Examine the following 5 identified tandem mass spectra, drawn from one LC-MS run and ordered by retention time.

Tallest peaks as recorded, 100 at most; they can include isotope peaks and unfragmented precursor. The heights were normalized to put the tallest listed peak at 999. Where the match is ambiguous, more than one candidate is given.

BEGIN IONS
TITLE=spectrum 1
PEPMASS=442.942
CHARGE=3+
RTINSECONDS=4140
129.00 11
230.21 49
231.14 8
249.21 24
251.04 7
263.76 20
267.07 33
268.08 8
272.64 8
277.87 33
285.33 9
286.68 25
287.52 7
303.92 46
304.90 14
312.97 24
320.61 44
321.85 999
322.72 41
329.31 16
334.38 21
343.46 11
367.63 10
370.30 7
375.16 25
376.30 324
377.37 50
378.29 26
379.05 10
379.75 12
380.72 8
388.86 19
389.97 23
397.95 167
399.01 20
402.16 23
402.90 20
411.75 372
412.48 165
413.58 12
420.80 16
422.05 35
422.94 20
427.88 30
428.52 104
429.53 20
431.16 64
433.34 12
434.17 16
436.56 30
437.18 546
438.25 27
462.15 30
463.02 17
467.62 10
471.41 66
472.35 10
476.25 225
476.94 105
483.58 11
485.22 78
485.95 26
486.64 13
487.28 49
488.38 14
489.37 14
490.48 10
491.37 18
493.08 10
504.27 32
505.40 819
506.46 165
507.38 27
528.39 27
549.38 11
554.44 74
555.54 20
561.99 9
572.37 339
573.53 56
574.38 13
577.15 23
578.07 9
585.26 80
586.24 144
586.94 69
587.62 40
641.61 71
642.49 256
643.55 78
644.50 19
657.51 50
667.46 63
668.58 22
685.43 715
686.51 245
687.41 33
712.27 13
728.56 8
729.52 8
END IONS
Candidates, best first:
1. [+229.1629]-LQTLHEK[+229.1629] 99%
Share of listed intensity explained: 69%
Fragment matches: y(1) +K[+229.1629] = 376.30, y(2) +E = 505.40, y(3) +H = 642.49, y(3)^2+ = 321.85, b(2) +[+229.1629]-LQ = 471.41, b(3) +T = 572.37, b(4) +L = 685.43, b(5)^2+ +H = 411.75, b(6)^2+ +E = 476.25, b(3)-H2O = 554.44, b(4)-H2O = 667.46, p-H2O^3+ = 437.18, y(1) isotope = 377.37, b(2) isotope = 472.35, y(2) isotope = 506.46, b(3)-H2O isotope = 555.54, b(3) isotope = 573.53, y(3) isotope = 643.55, b(4)-H2O isotope = 668.58, b(4) isotope = 686.51

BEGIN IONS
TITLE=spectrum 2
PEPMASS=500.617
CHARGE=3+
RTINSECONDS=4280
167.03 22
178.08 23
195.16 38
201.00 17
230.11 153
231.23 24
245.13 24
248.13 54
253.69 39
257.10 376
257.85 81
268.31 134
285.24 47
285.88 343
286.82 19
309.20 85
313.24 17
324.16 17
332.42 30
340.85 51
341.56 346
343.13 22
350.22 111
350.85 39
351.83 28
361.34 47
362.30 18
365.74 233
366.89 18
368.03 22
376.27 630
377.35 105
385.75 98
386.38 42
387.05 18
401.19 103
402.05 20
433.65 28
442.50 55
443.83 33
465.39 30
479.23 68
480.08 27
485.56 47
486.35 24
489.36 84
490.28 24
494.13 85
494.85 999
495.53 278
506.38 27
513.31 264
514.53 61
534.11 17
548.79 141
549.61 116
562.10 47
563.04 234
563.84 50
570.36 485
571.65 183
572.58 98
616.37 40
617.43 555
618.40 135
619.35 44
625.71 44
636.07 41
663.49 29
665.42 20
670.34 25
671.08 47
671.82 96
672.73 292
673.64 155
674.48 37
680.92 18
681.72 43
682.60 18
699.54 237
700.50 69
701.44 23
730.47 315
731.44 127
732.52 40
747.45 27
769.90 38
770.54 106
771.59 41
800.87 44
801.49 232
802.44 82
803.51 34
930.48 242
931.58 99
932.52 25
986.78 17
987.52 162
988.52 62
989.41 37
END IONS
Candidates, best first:
1. [+229.1629]-MQQLAEGHK[+229.1629] 99%
Share of listed intensity explained: 51%
Protein match: Flotillin (FLOT2, A0A671YIX3)
Location: 332-340
Fragment matches: y(1) +K[+229.1629] = 376.27, y(2) +H = 513.31, y(3) +G = 570.36, y(3)^2+ = 285.88, y(4) +E = 699.54, y(4)^2+ = 350.22, y(5) +A = 770.54, y(5)^2+ = 385.75, y(7)^2+ +QL = 506.38, b(1) +[+229.1629]-M = 361.34, b(2) +Q = 489.36, b(3) +Q = 617.43, b(3)^2+ = 309.20, b(4) +L = 730.47, b(4)^2+ = 365.74, b(5) +A = 801.49, b(5)^2+ = 401.19, b(6) +E = 930.48, b(7) +G = 987.52, b(7)^2+ = 494.13, b(8)^2+ +H = 563.04, y(1) isotope = 377.35, b(2) isotope = 490.28, b(3) isotope = 618.40, y(4) isotope = 700.50, b(4) isotope = 731.44, y(5) isotope = 771.59, b(5) isotope = 802.44, b(6) isotope = 931.58, b(7) isotope = 988.52

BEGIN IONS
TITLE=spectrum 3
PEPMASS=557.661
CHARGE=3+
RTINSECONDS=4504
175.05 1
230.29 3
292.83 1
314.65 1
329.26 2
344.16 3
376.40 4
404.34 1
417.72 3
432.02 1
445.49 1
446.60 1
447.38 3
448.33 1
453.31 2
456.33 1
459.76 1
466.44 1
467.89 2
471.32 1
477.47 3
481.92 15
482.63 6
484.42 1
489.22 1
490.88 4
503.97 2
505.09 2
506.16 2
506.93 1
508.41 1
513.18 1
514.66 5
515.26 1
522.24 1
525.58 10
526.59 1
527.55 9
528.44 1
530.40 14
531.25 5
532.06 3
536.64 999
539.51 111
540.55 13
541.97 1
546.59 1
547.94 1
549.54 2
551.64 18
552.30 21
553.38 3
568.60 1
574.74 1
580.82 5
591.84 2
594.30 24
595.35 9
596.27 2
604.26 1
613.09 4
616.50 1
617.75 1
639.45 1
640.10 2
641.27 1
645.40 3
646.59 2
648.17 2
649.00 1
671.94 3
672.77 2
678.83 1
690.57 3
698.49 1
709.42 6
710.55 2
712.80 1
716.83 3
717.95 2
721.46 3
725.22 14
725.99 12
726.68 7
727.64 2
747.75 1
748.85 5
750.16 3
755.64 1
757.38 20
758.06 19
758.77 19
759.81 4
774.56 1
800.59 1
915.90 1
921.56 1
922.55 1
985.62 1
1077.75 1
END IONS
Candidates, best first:
1. [+229.1629]-VK[+229.1629]FEDM[+15.9949]AK[+229.1629] 90%
Share of listed intensity explained: 10%
Protein match: High mobility group protein B2 (HMGB2, A0A671UQI4)
Location: 57-64
Fragment matches: y(3) +M[+15.9949]AK[+229.1629] = 594.30, b(5)^2+ = 539.51, y(3) isotope = 595.35

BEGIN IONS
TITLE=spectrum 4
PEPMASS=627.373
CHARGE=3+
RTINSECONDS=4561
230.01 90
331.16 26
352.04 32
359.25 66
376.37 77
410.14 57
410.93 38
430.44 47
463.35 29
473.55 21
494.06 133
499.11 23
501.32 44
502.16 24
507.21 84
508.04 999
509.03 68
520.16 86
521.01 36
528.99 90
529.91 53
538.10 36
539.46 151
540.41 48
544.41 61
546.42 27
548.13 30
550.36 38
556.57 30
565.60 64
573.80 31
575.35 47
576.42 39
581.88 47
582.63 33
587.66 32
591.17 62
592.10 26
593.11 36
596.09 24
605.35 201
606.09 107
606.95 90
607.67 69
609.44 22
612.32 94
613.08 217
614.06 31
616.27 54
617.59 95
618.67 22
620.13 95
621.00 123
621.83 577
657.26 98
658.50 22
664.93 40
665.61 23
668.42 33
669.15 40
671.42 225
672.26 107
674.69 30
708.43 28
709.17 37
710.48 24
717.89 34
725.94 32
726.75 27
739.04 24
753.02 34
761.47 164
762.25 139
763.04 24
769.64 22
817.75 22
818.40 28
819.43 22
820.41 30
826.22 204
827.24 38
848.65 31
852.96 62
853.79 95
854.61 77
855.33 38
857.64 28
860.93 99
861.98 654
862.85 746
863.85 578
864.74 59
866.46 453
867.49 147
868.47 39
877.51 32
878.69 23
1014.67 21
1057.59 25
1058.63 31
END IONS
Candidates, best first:
1. [+229.1629]-EANIK[+229.1629]PTEYK[+229.1629] 99%
Share of listed intensity explained: 26%
Protein match: Zgc:152830 (zgc:152830, A0A671U9K6)
Location: 140-149
Fragment matches: y(2) +YK[+229.1629] = 539.46, y(3) +E = 668.42, y(5) +PT = 866.46, y(6)^2+ +K[+229.1629] = 612.32, y(9)^2+ +ANI = 761.47, b(3) +[+229.1629]-EAN = 544.41, b(4) +I = 657.26, b(5) +K[+229.1629] = 1014.67, b(5)^2+ = 508.04, b(8)^2+ +PTE = 671.42, a(1) = 331.16, y(2) isotope = 540.41, y(5) isotope = 867.49

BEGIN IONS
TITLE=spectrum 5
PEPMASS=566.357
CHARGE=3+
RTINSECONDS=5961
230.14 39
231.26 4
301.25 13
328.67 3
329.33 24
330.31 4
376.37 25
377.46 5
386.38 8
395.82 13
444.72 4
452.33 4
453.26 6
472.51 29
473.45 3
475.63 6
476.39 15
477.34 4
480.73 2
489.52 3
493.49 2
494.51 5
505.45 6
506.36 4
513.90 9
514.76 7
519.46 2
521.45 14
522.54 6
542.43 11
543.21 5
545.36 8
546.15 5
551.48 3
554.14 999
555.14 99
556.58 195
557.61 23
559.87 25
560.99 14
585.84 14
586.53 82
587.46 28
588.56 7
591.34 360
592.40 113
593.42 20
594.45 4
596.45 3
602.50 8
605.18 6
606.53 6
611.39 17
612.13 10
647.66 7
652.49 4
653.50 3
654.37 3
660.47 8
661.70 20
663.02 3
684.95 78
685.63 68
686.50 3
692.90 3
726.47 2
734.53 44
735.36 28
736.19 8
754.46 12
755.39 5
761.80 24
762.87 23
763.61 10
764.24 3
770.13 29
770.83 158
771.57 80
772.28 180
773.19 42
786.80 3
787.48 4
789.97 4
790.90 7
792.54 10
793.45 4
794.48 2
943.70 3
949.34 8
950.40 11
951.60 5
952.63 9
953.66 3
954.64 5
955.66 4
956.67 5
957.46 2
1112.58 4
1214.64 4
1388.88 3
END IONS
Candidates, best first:
1. [+229.1629]-VFDYK[+229.1629]PLK[+229.1629] 99%
Share of listed intensity explained: 59%
Protein match: Ciliary microtubule inner protein 2B (cimip2b, A0A671Y8A8)
Location: 151-158
Fragment matches: y(1) +K[+229.1629] = 376.37, y(3) +PL = 586.53, y(5)^2+ +YK[+229.1629] = 554.14, y(7)^2+ +FD = 684.95, b(1) +[+229.1629]-V = 329.33, b(3) +FD = 591.34, b(5)^2+ +YK[+229.1629] = 556.58, b(7)^2+ +PL = 661.70, y(1) isotope = 377.46, y(3) isotope = 587.46, b(3) isotope = 592.40

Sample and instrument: The biological source of the sample is Sparus aurata. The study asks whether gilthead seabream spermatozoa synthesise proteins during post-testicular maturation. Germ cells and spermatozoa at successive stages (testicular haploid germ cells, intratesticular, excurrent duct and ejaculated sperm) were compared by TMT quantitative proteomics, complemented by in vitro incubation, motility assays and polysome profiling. The digesting enzyme was trypsin. Fragmentation type: CID. Fragment m/z values are accurate only to about 0.5.